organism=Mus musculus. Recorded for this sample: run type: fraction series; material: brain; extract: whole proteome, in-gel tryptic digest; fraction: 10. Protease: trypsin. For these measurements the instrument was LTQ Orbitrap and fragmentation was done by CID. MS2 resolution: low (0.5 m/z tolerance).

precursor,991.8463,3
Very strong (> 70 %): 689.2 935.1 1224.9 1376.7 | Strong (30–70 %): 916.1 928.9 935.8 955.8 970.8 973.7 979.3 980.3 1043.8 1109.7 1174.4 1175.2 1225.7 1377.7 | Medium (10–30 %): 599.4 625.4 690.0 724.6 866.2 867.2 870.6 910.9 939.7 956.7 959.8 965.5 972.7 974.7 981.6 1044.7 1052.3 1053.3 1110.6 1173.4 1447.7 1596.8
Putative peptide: GLGPSLTEDQPGPYLAPGLLGSNIHQQGR at M+1
Assignment confidence: 85%
Modifications: none; Theoretical neutral mass: 2971.5152 Da; Share of listed intensity explained: 60%; Bond coverage: 10 of 28; Source protein: Bcl2-associated agonist of cell death (Bad, Q61337); Protein's organism: Mus musculus; Stretches of unproven order: P4-L6, E8-D9, Q10-G12, P13-L15, P17-I24, H25-R29
Fragment ions: 1224.9 = y23^2+, 935.1 = y27^3+, 1376.7 = y13, 689.2 = y13^2+, 1109.7 = y10 or y21^2+, 980.3 = b20-H2O^2+, 1377.7 = y13 isotope, 916.1 = y26^3+, 1174.4 = y22^2+, 939.7 = y18^2+ or y8, 1052.3 = y20^2+ or b22-H2O^2+, 972.7 = y28^3+, 724.6 = y14^2+, 1447.7 = y14, 910.9 = y17^2+, 870.6 = b9, 981.6 = b10-NH3, 867.2 = b18-H2O^2+, 1596.8 = b16, 625.4 = y5